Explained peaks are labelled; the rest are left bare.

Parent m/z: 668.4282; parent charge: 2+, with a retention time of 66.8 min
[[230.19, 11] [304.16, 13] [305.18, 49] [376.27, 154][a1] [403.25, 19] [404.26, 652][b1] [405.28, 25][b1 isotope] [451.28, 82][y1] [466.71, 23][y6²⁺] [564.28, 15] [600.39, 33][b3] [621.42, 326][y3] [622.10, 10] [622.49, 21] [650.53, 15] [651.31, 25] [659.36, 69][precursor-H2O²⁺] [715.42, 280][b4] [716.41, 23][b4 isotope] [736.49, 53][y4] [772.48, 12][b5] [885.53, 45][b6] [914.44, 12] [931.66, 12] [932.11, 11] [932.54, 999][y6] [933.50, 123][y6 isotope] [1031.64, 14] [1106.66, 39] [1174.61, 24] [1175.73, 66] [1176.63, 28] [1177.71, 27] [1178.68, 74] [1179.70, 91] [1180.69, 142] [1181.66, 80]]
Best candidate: (+304.21)-VPVDGLK(+304.21), probability 0.99
Matched intensity: 78% | Bonds covered: 5 of 6 | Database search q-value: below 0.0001 | Measured neutral mass: 1334.842 Da | Order taken from the database: P2-V3

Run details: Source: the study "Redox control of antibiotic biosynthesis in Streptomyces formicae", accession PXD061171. The sample under study is from Streptomyces formicae. Experimental condition: material: whole-cell biomass; medium: SFM agar; time: 5 days growth. Digestion of the proteins employed trypsin. Instrument: Orbitrap Eclipse; fragmentation: CID. Fragment m/z values are accurate only to about 0.5.